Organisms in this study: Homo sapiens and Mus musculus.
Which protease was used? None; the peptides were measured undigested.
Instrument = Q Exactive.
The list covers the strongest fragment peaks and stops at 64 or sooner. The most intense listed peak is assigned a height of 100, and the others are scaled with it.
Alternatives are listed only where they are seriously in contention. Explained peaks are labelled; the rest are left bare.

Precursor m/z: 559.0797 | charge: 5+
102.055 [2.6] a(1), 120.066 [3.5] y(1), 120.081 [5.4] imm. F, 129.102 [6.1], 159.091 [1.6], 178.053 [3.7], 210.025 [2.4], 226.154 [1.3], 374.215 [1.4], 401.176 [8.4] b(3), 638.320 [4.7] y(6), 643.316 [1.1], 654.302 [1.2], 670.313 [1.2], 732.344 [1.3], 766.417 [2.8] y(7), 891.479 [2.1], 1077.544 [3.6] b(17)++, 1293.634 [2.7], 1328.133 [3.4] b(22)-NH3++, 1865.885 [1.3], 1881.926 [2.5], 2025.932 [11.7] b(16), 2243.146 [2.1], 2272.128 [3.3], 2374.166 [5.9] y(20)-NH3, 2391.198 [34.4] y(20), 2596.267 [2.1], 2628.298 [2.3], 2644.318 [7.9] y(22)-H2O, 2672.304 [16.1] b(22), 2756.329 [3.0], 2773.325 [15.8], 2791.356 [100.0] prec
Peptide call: ERDC[Carbamidomethyl]RVSSFRVKENFDKARFSGT
Conf.: 0.60
Close rivals: other, probability 0.40